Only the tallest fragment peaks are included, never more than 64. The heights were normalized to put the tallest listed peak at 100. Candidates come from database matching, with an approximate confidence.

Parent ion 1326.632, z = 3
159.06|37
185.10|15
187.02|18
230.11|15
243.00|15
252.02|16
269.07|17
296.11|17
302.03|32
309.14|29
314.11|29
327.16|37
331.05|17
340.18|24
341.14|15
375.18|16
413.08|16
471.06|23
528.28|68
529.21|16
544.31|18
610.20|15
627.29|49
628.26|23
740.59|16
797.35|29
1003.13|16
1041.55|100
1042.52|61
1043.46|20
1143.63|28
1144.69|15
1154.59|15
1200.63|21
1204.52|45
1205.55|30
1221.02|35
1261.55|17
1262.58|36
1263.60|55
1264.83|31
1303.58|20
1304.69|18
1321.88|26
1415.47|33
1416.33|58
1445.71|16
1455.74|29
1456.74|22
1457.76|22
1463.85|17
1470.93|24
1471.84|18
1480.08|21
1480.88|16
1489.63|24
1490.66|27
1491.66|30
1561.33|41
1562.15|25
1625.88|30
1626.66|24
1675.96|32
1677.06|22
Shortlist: {"SVDPTQTEYQGMIEIVEEGDMK(+8.01)GEVYPFGIVGMANK(+8.01)": "99%"}
Calculated monoisotopic mass: 3976.8755 Da
Explained intensity: 48%
Backbone bonds with an ion: 17 of 35
From protein: Cold shock domain-containing protein E1 (CSDE1, O75534)
Protein positions: 607-642
Precursor neutral mass: 3976.874 Da
Fragment matches:
  269.07 y2+
  340.18 y3+
  471.06 y4+
  528.28 y5+
  627.29 y6+
  314.11 y6++
  740.59 y7+
  797.35 y8+
  1041.55 y10+
  1204.52 y11+
  1303.58 y12+
  1489.63 y14+
  1625.88 y15+
  1143.63 y21++
  1415.47 y26++
  1675.96 y30++
  187.02 b2+
  302.03 b3+
  252.02 y2-NH3+
  159.06 a2+
  610.20 b6-H2O+ or y6-NH3+
  529.21 y5+ iso1
  1042.52 y10+ iso1
  1205.55 y11+ iso1
  1304.69 y12+ iso1
  1490.66 y14+ iso1

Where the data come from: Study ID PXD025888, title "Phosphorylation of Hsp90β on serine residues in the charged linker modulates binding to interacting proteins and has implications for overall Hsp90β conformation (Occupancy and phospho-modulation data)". organism=Homo sapiens. Instrument: Orbitrap Fusion. The fragment scans are low resolution (about ±0.5 m/z).